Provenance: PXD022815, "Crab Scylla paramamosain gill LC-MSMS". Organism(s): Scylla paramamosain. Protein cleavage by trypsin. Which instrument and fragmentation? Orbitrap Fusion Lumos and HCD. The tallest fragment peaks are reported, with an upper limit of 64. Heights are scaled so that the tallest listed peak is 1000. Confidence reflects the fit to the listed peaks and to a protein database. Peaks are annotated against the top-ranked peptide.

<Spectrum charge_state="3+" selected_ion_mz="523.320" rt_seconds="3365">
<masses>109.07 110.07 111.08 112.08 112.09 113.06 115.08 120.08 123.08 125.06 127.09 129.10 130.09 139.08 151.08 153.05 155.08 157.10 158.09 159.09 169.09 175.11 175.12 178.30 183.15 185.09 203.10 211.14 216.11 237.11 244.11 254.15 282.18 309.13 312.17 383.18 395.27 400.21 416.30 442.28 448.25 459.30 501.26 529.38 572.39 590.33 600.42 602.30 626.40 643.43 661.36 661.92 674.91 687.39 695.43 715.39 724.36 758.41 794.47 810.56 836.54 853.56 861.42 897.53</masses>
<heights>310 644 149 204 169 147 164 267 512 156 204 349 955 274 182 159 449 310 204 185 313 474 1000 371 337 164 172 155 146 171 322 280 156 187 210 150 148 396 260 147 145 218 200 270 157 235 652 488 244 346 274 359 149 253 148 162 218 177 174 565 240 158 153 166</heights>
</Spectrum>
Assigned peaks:
mz,ion
175.12,y1
459.30,y3
572.39,y4
643.43,y5
853.56,y7
203.10,b2
602.30,b5
715.39,b6
158.09,y1-NH3
442.28,y3-NH3
626.40,y5-NH3
836.54,y7-NH3
674.91,y11-NH3++
185.09,b2-H2O
175.11,a2
687.39,a6
282.18,int PIA
395.27,int IPIA
400.21,int GWR
501.26,int TGWR
112.09,imm(R-NH3)
159.09,imm(W)
Best match: TTGWRIPIALLK[Carbamyl]R
Estimated confidence: 85%
Other possibilities: n/a
Chemical formula: C72H122N22O17; Calculated monoisotopic mass: 1566.9358 Da; Explained intensity: 33%; Bonds covered: 7 of 12; Protein's organism: Scylla paramamosain; Observed mass: 1566.938 Da; Residues whose order the peaks leave open: G3-R5, P7-I8, L11-K12